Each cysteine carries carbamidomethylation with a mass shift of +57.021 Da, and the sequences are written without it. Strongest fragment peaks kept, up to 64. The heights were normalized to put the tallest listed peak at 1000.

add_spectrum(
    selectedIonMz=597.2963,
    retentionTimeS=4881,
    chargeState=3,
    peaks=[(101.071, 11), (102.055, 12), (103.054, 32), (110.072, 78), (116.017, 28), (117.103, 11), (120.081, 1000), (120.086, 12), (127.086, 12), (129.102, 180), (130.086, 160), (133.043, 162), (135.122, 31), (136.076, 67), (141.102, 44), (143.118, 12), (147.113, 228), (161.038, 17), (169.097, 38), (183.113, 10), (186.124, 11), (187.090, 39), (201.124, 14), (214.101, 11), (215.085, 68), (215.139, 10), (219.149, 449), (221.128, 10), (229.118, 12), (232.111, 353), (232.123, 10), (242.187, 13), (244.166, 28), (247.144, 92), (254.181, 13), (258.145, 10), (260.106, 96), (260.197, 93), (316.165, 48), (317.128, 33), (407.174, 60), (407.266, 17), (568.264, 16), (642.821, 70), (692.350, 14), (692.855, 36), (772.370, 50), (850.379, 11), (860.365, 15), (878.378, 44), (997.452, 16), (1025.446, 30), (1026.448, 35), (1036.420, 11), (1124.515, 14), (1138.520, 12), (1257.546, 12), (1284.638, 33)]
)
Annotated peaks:
m/z 147.113: y1
m/z 260.197: y2
m/z 407.266: y3
m/z 1284.638: y12
m/z 642.821: y12^2
m/z 692.350: y13^2
m/z 772.370: y14^2
m/z 247.144: b2
m/z 407.174: b3
m/z 129.102: y1-18
m/z 130.086: y1-17
m/z 242.187: y2-18
m/z 219.149: a2
m/z 232.111: int VC-28
m/z 260.106: int VC
m/z 317.128: int CVG
m/z 120.081: Imm-F
m/z 133.043: Imm-C(cam)
First choice: FVCVGGSSSRMNTFIK
Match probability: 0.90
Modified residues: only the fixed ones; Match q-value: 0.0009; From protein: Uridine phosphorylase 1 (Upp1, P52624); Position in protein: 56-71; Taxon: Mus musculus; Measured neutral mass: 1788.867 Da; Residues whose order the peaks leave open: F1-V2, G5-T13

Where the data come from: The analysed material came from Mus musculus. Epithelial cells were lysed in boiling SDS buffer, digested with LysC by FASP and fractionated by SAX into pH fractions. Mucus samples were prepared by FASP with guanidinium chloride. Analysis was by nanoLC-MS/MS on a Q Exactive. Experimental condition: fraction: SAX fraction pH 11. How were the ions fragmented? By HCD.